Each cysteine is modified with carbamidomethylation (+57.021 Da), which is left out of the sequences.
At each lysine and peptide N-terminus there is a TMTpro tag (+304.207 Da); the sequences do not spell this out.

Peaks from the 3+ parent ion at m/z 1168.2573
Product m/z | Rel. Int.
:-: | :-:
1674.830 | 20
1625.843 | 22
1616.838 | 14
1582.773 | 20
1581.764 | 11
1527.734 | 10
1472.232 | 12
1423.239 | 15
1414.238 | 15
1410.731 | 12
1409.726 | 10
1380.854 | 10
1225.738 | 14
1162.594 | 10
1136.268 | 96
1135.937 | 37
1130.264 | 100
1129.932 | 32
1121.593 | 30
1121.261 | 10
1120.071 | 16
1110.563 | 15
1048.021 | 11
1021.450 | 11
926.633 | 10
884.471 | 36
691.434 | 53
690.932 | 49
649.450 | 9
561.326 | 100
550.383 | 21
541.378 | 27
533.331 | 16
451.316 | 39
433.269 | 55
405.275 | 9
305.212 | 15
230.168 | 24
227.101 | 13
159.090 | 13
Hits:
#1 QQPPEPEWIGDGESTS[Phospho]PSDKVVK - 0.70
#2 QQPPEPEWIGDGES[Phospho]TSPSDKVVK - 0.25
#3 QQPPEPEWIGDGEST[Phospho]SPSDKVVK - 0.05
From protein: ATP-binding cassette sub-family F member 1 (ABCF1, Q8NE71)
Residues: 7-29
Species: Homo sapiens
Marked peaks for the leading candidate:
159.090: Imm-W
227.101: internal PE
305.212: cleaved tag
405.275: a_1
433.269: b_1
451.316: y_1
533.331: a_2
541.378: y_4^2
550.383: y_2
561.326: b_2
649.450: y_3
690.932: y_7^2
691.434: y_7^2 isotope
884.471: b_5
1110.563: b_7
1380.854: y_7
1409.726: b_9
1410.731: b_9 isotope
1581.764: b_11
1582.773: b_11 isotope

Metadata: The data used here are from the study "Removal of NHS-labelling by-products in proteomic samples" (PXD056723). The study covers Homo sapiens and Bos taurus. Sample conditions: strain: Expi293; material: cell line tryptic peptides; treatment: pooled quench conditions; extract: phosphopeptide enriched (Zr IMAC); pooled channels: Tris, hydroxylamine, methylamine quench. Protein cleavage by trypsin. Recorded with HCD fragmentation (instrument: Orbitrap Ascend).